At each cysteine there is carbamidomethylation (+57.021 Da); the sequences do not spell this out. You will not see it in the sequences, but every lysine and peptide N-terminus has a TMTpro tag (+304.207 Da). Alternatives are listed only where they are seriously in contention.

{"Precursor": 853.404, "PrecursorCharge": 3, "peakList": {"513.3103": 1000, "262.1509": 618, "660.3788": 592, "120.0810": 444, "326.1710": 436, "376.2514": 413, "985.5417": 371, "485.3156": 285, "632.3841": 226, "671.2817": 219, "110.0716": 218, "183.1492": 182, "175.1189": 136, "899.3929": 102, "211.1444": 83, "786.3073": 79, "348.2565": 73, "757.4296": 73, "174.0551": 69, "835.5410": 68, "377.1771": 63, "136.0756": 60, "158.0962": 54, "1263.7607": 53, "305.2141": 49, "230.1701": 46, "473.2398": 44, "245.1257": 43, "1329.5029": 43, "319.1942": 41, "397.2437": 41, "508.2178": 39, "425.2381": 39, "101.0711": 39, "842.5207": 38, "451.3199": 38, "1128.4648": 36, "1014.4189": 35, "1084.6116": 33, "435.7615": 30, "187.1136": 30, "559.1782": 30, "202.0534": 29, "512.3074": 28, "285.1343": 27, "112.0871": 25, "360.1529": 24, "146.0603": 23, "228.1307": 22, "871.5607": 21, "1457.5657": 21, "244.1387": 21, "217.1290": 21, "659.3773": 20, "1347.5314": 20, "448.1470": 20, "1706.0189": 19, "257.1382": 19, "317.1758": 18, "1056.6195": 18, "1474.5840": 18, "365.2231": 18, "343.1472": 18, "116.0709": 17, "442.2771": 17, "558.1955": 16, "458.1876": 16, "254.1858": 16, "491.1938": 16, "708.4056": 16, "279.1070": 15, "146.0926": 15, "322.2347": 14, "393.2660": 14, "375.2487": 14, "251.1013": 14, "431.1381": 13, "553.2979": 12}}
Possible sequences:
1. AHFPLDVQW(diox)NDLDYMDSR (prob. 90%)
Theoretical neutral mass: 2557.1868 Da | Intensity explained: 87% | From protein: Lysosomal alpha-glucosidase (GAA, P10253) | Location: 394-411 | Taxon: Homo sapiens | Order not fixed by the main ion series: Q8-W9
Peak annotations: Q immonium at 101.0711, H immonium at 110.0716, R-NH3 immonium at 112.0871, F immonium at 120.0810, Y immonium at 136.0756, y1 at 175.1189, int(PL-CO) at 183.1492, int(PL) at 211.1444, y2-H2O at 244.1387, y2-NH3 at 245.1257, int(HF-CO) at 257.1382, y2 at 262.1509, int(HF) at 285.1343, whole tag at 305.2141, int(PLD) at 326.1710, a1 at 348.2565, y3-NH3 at 360.1529, b1 at 376.2514, y3 at 377.1771, int(PLDV) at 425.2381, b5++ at 435.7615, int(W(diox)ND) at 448.1470, int(NDLD) at 458.1876, int(FPLD) at 473.2398, a2 at 485.3156, y4-NH3 at 491.1938, y4 at 508.2178, b2 at 513.3103, int(PLDVQ) at 553.2979, a3 at 632.3841, b3 at 660.3788, y5 at 671.2817, b4 at 757.4296, y6 at 786.3073, y7 at 899.3929, b6 at 985.5417, y8 at 1014.4189, a7 at 1056.6195, b7 at 1084.6116, y9 at 1128.4648, y10-NH3 at 1329.5029, y11-NH3 at 1457.5657, y11 at 1474.5840

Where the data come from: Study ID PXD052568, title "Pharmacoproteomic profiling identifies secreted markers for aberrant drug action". Species: Homo sapiens. Sample conditions: strain: HepaRG. Proteins were cut into peptides with trypsin.